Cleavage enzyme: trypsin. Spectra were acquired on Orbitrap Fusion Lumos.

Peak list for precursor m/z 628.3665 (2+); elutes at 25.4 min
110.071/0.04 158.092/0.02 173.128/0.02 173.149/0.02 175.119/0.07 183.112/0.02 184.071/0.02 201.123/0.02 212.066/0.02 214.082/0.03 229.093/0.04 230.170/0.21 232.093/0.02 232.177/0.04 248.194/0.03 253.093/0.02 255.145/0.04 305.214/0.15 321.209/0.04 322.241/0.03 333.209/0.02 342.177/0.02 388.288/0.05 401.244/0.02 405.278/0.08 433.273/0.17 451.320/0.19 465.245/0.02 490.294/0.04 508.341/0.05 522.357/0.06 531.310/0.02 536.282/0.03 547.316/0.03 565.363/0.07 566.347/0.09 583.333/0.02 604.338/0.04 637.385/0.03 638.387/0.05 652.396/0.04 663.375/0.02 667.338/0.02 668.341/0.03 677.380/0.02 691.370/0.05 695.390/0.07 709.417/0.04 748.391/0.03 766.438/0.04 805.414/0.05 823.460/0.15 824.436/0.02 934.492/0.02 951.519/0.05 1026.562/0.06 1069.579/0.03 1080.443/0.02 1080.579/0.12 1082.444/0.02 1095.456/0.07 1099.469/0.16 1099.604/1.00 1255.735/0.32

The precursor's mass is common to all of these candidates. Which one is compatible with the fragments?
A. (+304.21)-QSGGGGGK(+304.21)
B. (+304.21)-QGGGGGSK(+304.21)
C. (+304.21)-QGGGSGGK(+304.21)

C
Matched ions (b and y): 8 for A, 10 for B and 14 for C.

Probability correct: 0.99
Fragment assignments:
tag ion: 305.214
a1: 405.278
b1: 433.273
y1: 451.320
b2: 490.294
y2: 508.341
b3: 547.316
y3: 565.363
b4: 604.338
y4: 652.396
a5: 663.375
b5: 691.370
y5: 709.417
b6: 748.391
y6: 766.438
b7: 805.414
y7: 823.460